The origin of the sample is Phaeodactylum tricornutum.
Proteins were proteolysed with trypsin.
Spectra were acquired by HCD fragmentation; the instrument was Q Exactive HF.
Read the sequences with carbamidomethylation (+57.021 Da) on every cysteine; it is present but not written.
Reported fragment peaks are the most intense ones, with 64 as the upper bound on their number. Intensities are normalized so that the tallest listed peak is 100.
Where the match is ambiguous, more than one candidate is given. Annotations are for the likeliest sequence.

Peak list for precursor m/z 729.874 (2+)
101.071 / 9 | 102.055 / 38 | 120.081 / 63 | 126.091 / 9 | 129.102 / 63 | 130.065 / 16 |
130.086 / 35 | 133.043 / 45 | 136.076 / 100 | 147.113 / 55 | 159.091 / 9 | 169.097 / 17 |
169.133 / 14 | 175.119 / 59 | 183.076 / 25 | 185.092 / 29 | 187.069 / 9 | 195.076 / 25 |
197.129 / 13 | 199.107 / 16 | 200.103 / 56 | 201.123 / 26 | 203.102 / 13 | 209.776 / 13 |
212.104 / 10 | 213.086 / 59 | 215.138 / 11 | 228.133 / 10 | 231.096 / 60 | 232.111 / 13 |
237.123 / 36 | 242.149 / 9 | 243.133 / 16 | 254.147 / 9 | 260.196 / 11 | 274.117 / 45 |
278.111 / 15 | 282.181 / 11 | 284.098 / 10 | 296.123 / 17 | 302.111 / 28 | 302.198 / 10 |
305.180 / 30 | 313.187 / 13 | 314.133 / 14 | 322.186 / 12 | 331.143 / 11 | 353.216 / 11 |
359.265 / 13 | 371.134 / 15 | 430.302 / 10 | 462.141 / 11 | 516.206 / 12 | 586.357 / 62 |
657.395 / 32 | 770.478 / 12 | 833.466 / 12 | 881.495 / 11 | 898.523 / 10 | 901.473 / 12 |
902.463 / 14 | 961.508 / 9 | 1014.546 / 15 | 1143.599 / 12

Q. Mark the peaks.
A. 147.113 is y1 +K, 305.180 is y3 +AS, 586.357 is y6 +PAI, 657.395 is y7 +A, 770.478 is y8 +L, 898.523 is y9 +Q, 302.111 is b2 +DW, 462.141 is b3 +C, 129.102 is y1-H2O, 130.086 is y1-NH3, 881.495 is y9-NH3, 284.098 is b2-H2O, 274.117 is a2, 282.181 is internal LAP, 313.187 is internal QLA, 353.216 is internal LAPA, 101.071 is imm Q, 133.043 is imm C(cam), 159.091 is imm W

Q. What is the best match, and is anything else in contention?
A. DWCVQLAPAIASK (99%)

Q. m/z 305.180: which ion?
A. The ion at m/z 305.180 is y3, corresponding to the last 3 residues (ASK), charge 1+.

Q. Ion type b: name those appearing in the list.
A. b2 and b3.

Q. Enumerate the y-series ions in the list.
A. y1, y3, y6, y7, y8 and y9.

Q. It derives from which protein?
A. DUF1995 domain-containing protein (PTTT1_LOCUS42469, A0A8J9TCQ9), residues 122 to 134.